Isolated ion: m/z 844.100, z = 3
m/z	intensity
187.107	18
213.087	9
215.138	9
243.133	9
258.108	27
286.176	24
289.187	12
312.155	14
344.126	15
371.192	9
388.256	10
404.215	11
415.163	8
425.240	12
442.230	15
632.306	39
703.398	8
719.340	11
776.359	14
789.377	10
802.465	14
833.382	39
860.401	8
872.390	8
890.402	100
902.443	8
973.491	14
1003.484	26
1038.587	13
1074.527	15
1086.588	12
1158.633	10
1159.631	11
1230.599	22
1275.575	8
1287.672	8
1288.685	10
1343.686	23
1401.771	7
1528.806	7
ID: GAELAN(+0.98)SFKPDVIIALGGGSPMDAAK
Chance of being right: 80%
Could also be: other, probability 20%
Observed mass: 2529.278 Da
Ion assignments: y3 = 289.187; y4 = 404.215; y6 = 632.306; y7 = 719.340; y8 = 776.359; y9 = 833.382; y10 = 890.402; y11 = 1003.484; y12 = 1074.527; b3 = 258.108; b4 = 371.192; b5 = 442.230; b12 = 1230.599; b13 = 1343.686; y10-H2O = 872.390; int. PD = 213.087; int. EL-CO = 215.138; int. EL = 243.133; int. PDV = 312.155; int. PMD = 344.126; int. PMDA = 415.163; int. PDVI = 425.240

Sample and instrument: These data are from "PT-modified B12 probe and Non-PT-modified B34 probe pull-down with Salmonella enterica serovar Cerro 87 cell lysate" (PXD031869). organism=Salmonella enterica subsp. enterica serovar Cerro. Sample details: strain: Cerro 87; material: cell lysate pull-down; medium: LB; treatment: PT-modified DNA probe B12 pull-down. For digestion, trypsin was used. Measurements were performed with Q Exactive as the instrument.